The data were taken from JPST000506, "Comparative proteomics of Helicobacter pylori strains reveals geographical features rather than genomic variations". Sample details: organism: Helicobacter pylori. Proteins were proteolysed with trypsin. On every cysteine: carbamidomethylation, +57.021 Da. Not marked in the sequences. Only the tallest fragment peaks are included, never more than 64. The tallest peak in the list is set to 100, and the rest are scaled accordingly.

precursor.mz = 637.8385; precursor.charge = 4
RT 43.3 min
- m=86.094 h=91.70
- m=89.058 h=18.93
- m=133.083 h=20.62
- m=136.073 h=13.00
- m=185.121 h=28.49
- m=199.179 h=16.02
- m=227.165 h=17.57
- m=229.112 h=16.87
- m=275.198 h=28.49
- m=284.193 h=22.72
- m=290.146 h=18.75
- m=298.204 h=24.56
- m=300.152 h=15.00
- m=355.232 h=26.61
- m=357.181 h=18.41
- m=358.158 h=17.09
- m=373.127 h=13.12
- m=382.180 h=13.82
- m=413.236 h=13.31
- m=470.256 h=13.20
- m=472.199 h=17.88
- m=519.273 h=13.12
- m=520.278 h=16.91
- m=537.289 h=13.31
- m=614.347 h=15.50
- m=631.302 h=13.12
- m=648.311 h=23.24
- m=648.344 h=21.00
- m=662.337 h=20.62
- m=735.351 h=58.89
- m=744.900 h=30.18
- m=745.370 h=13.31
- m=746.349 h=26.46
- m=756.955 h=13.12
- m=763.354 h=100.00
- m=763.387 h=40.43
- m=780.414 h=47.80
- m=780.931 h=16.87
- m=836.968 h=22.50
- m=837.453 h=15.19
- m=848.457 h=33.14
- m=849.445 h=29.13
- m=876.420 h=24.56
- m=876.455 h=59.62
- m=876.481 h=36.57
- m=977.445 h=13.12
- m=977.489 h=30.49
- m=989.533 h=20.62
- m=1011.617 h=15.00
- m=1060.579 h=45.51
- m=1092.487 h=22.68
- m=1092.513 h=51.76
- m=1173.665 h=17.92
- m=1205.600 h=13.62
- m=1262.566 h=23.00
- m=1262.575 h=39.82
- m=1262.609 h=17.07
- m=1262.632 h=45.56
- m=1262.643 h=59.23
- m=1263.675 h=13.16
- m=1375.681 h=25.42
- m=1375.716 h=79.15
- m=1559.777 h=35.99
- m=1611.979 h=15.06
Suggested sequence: YKDLQDIIAILGLDELSEEDKK
Confidence: 0.99
Theoretical neutral mass: 2547.3320 Da | Share of listed intensity explained: 47% | Protein: ATP synthase subunit beta (atpD, P55988) | Residues: 374-395 | Taxon: Helicobacter pylori | Order not shown by the fragments: Y1-L4, E15-L16, E19-K22
Identified fragments:
- m=86.094 h=91.70 "imm. L/I"
- m=89.058 h=18.93 "none"
- m=133.083 h=20.62 "none"
- m=136.073 h=13.00 "imm. Y"
- m=185.121 h=28.49 "none"
- m=199.179 h=16.02 "none"
- m=227.165 h=17.57 "none"
- m=229.112 h=16.87 "none"
- m=275.198 h=28.49 "none"
- m=284.193 h=22.72 "none"
- m=290.146 h=18.75 "none"
- m=298.204 h=24.56 "none"
- m=300.152 h=15.00 "none"
- m=355.232 h=26.61 "internal AILG"
- m=357.181 h=18.41 "none"
- m=358.158 h=17.09 "none"
- m=373.127 h=13.12 "none"
- m=382.180 h=13.82 "b6++"
- m=413.236 h=13.31 "none"
- m=470.256 h=13.20 "none"
- m=472.199 h=17.88 "none"
- m=519.273 h=13.12 "y4"
- m=520.278 h=16.91 "b4"
- m=537.289 h=13.31 "none"
- m=614.347 h=15.50 "none"
- m=631.302 h=13.12 "b5-NH3"
- m=648.311 h=23.24 "y5"
- m=648.344 h=21.00 "b5"
- m=662.337 h=20.62 "none"
- m=735.351 h=58.89 "y6"
- m=744.900 h=30.18 "y13++"
- m=745.370 h=13.31 "none"
- m=746.349 h=26.46 "b6-NH3"
- m=756.955 h=13.12 "none"
- m=763.354 h=100.00 "b6"
- m=763.387 h=40.43 "none"
- m=780.414 h=47.80 "y14++"
- m=780.931 h=16.87 "none"
- m=836.968 h=22.50 "y15++"
- m=837.453 h=15.19 "none"
- m=848.457 h=33.14 "a7"
- m=849.445 h=29.13 "none"
- m=876.420 h=24.56 "none"
- m=876.455 h=59.62 "b7"
- m=876.481 h=36.57 "none"
- m=977.445 h=13.12 "none"
- m=977.489 h=30.49 "y8"
- m=989.533 h=20.62 "b8"
- m=1011.617 h=15.00 "none"
- m=1060.579 h=45.51 "b9"
- m=1092.487 h=22.68 "none"
- m=1092.513 h=51.76 "y9"
- m=1173.665 h=17.92 "b10"
- m=1205.600 h=13.62 "y10"
- m=1262.566 h=23.00 "none"
- m=1262.575 h=39.82 "none"
- m=1262.609 h=17.07 "y11"
- m=1262.632 h=45.56 "none"
- m=1262.643 h=59.23 "none"
- m=1263.675 h=13.16 "none"
- m=1375.681 h=25.42 "y12"
- m=1375.716 h=79.15 "none"
- m=1559.777 h=35.99 "none"
- m=1611.979 h=15.06 "none"